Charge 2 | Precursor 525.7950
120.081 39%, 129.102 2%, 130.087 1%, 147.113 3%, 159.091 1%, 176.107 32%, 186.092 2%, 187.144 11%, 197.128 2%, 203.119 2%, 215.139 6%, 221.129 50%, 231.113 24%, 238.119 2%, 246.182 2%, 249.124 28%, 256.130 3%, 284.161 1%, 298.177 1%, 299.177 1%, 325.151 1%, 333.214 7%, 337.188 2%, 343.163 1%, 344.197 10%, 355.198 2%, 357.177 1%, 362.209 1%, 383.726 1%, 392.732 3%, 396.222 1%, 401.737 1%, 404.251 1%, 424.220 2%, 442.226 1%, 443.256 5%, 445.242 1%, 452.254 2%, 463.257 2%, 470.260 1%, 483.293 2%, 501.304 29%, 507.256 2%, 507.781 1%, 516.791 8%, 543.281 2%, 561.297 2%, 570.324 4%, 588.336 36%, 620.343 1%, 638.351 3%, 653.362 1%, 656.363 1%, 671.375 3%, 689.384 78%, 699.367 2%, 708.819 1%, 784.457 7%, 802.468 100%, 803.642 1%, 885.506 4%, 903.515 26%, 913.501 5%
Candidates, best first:
1. FTLTSPASVK (0.99)
Modifications: none
Calculated monoisotopic mass: 1049.5757 Da
Error: -0.3 ppm
Matched intensity: 87%
Bond coverage: 9 of 9
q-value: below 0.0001
From protein: Multiple sugar-binding protein (msmE, A0A0D8FU92)
Species: Ferrimicrobium acidiphilum
Observed mass: 1049.575 Da
Fragment assignments: {"120.081": "imm. F", "129.102": "y1-H2O", "130.087": "y1-NH3", "147.113": "y1", "187.144": "internal-TL-CO", "197.128": "internal-TL-H2O", "215.139": "internal-TL", "221.129": "a2", "231.113": "b2-H2O", "238.119": "internal-SPA-H2O", "246.182": "y2", "249.124": "b2", "256.130": "internal-SPA", "333.214": "y3", "343.163": "internal-SPAS", "344.197": "b3-H2O", "355.198": "internal-PASV", "357.177": "internal-TSPA", "362.209": "b3", "392.732": "y8-H2O²⁺", "401.737": "y8²⁺", "404.251": "y4", "443.256": "y9-H2O²⁺", "445.242": "b4-H2O", "463.257": "b4", "483.293": "y5-H2O", "501.304": "y5", "516.791": "parent-H2O²⁺", "570.324": "y6-H2O", "588.336": "y6", "671.375": "y7-H2O", "689.384": "y7", "784.457": "y8-H2O", "802.468": "y8", "885.506": "y9-H2O", "903.515": "y9"}

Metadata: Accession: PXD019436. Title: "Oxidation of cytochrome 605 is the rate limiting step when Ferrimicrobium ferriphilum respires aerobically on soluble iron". The sample comes from Ferrimicrobium acidiphilum DSM 19497. Sample details: strain: DSM 19497; material: cells. The proteins had been digested by trypsin. Spectra from Orbitrap Fusion, fragmentation method HCD.